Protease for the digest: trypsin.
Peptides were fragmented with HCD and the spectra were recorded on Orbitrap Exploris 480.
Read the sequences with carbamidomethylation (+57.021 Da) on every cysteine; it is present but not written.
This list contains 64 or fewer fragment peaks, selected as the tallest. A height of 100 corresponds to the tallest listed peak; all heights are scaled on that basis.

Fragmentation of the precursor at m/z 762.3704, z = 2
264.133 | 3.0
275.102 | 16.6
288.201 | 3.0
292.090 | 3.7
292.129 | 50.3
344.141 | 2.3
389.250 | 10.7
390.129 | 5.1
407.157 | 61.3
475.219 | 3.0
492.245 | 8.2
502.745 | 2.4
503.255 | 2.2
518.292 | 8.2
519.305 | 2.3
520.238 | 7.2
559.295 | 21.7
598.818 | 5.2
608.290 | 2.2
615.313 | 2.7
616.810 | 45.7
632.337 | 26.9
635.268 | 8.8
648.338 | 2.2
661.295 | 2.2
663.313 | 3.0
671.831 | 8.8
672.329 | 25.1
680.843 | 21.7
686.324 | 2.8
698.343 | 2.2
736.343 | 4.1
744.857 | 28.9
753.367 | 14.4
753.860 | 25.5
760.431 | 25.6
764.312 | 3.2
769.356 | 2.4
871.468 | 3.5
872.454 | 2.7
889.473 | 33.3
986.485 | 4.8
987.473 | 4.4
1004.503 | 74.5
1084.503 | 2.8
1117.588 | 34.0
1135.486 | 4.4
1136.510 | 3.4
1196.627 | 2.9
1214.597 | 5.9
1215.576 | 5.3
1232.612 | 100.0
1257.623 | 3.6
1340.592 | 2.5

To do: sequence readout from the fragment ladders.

Taking the precursor at m/z 762.3704 with its charge of 2+, we get a neutral mass of 1522.726 Da.

y ladder, starting at 19.018 for water plus a proton, read from the C-terminus:
y2 288.201: +269.183 = possibly L/I + R (order not shown)
y3 389.250: +101.049 = T
y4 518.292: +129.042 = E
y5 632.337: +114.045 = N
y6 760.431: +128.094 = K
y7 889.473: +129.042 = E
y8 1004.503: +115.030 = D
y9 1117.588: +113.085 = L/I
y10 1232.612: +115.024 = D
From the final y ion to the whole peptide (MH+): 291.12 = possibly Q + Y (order not shown)

b ladder as read from the N-terminus, with a proton (1.007) as the base:
b2 292.129: +291.122 = possibly Q + Y (order not shown)
b3 407.157: +115.028 = D
b4 520.238: +113.081 = L/I
b5 635.268: +115.030 = D
b6 764.312: +129.044 = E
b(n) 1135.486: +371.174 = a gap of unknown composition
Step from the final b ion to the whole peptide (MH+ - H2O): 370.24 = a gap of unknown composition

Partial sequence: <291.122>DLDEKNET<269.183>. Any L could be I.

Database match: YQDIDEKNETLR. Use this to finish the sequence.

Gap 291.122 -> YQ (291.122)
Gap 269.183 -> LR (269.185)
The peptide's calculated mass is 1522.726 Da.

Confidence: 99%
Explained peaks: 1232.61: y10; 1004.50: y8; 407.16: b3; 292.13: b2; 616.81: y10²⁺; 1117.59: y9; 889.47: y7; 632.34: y5; 760.43: y6; 753.86: p-NH3²⁺; 672.33: y11-NH3²⁺; 559.30: y9²⁺; 680.84: y11²⁺; 275.10: b2-NH3; 753.37: p-H2O²⁺; 389.25: y3; 671.83: y11-H2O²⁺; 635.27: b5; 492.25: a4; 518.29: y4; 520.24: b4; 1214.60: y10-H2O; 1215.58: y10-NH3; 390.13: b3-NH3; 986.49: y8-H2O; 1135.49: b9; 987.47: y8-NH3; 871.47: y7-H2O; 764.31: b6; 288.20: y2; 264.13: a2; 872.45: y7-NH3; 615.31: y5-NH3; 608.29: y10-NH3²⁺